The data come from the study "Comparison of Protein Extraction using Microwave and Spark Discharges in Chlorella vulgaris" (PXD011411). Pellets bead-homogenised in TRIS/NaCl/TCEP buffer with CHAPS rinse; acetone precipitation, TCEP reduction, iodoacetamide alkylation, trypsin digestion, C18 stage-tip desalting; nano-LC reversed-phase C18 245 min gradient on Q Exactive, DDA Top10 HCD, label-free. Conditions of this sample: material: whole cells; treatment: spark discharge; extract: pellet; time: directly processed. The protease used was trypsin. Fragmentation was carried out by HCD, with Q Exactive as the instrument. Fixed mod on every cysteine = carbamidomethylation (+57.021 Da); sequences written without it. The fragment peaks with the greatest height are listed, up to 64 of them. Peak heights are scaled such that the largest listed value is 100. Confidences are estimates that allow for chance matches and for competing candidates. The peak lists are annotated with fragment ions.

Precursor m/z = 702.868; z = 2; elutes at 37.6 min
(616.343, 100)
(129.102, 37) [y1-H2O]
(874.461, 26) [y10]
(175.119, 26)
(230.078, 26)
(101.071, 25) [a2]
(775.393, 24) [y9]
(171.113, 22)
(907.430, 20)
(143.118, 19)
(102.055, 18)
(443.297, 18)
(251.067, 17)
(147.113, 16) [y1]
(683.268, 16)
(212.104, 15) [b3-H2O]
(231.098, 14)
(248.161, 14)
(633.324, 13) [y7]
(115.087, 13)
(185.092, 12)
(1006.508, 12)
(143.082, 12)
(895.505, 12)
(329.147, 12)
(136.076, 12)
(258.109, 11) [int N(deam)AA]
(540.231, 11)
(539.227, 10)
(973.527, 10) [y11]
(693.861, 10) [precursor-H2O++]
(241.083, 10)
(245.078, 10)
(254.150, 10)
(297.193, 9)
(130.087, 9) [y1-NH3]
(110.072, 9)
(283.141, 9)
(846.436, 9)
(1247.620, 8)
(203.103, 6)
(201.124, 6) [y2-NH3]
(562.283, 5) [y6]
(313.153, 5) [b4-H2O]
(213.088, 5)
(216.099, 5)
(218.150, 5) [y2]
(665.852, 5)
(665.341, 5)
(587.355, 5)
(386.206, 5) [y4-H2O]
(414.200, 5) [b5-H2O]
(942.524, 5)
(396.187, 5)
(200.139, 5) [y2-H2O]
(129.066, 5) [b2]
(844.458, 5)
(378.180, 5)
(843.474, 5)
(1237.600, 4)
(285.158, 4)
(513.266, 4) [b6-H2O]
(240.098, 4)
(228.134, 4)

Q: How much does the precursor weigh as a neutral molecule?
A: It is 1403.721 Da, since (m/z − 1.00728) × 2 gives that value.

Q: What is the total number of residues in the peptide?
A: The peptide is 16 residues long.

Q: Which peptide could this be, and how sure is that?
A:
#1 AGTTTVVAAAGTN(deam)AAK (probable)

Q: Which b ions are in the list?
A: b2.